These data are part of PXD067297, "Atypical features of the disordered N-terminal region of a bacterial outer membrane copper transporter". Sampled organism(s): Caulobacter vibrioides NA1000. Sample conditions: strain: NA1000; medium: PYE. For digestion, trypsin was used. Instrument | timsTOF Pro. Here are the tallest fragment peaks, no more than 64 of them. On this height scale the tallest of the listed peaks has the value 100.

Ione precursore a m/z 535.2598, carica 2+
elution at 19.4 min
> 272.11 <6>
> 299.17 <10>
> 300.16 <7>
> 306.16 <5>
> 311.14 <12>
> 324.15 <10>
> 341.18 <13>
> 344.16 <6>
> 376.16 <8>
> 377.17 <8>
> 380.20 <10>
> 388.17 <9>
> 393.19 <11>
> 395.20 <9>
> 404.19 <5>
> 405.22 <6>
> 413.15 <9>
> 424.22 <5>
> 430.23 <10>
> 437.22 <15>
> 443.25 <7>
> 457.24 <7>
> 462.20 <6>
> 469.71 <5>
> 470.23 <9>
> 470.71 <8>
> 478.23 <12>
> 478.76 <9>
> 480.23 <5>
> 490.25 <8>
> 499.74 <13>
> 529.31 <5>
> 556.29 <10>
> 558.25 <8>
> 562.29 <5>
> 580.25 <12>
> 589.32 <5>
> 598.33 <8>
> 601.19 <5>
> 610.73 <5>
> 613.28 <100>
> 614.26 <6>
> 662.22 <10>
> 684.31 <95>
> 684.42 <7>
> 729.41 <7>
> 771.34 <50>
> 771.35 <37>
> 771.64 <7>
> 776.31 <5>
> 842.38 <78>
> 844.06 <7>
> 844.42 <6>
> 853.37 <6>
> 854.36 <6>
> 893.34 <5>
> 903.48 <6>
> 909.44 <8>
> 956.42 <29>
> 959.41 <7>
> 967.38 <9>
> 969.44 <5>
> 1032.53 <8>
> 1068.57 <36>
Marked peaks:
m/z 306.16: y2
m/z 393.19: y3
m/z 613.28: y5
m/z 684.31: y6
m/z 771.35: y7
m/z 842.38: y8
m/z 956.42: y9
m/z 299.17: b3
m/z 457.24: b5
m/z 376.16: y3-NH3
m/z 377.17: y7-H2O^2
m/z 469.71: y9-H2O^2
m/z 344.16: internal NASA
Proposed peptide: LNASAGYSMR
Certainty: 0.99
Calculated mass: 1068.5022 Da
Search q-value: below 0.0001
From protein: Acetyltransferase (CCNA_02292, A0A0H3CA20)
Order not fixed by the main ion series: G6-Y7, M9-R10